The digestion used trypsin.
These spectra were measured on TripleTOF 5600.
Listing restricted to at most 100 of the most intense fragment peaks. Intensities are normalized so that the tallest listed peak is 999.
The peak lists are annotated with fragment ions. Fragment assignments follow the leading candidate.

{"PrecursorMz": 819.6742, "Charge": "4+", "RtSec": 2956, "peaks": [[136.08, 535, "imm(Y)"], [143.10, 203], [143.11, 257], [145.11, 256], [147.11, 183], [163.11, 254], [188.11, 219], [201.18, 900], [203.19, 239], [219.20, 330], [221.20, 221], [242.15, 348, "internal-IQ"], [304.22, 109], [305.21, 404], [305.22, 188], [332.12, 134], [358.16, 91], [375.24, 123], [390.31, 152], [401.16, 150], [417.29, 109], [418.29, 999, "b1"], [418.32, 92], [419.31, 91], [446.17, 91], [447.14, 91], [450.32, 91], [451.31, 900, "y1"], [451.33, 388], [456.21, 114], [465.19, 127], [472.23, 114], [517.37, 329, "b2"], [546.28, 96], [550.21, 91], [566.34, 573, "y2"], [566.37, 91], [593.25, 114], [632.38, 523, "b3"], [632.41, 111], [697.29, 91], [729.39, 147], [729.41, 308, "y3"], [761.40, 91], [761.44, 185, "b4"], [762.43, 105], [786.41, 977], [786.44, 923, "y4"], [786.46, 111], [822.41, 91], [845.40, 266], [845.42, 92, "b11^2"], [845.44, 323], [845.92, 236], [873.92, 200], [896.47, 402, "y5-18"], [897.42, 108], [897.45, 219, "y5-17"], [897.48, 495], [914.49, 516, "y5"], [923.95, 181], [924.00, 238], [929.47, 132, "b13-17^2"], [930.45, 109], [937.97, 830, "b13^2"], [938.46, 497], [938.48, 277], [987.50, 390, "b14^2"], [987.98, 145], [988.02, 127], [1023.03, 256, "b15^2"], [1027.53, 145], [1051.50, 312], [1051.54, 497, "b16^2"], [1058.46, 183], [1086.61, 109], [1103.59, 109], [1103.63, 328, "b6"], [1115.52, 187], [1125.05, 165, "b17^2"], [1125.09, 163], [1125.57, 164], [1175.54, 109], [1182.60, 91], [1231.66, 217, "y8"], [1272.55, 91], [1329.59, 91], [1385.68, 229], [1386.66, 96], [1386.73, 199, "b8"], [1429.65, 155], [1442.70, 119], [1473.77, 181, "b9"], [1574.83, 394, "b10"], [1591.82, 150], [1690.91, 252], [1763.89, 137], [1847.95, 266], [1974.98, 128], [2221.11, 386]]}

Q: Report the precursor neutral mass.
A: Taking the proton mass 1.00728 off the m/z and then multiplying by 4 gives 3274.668 Da.

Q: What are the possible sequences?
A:
* [iTRAQ8plex]-IVDEWRPWSTN[Deamidated]GQVAGFIQGYDK[iTRAQ8plex] 95%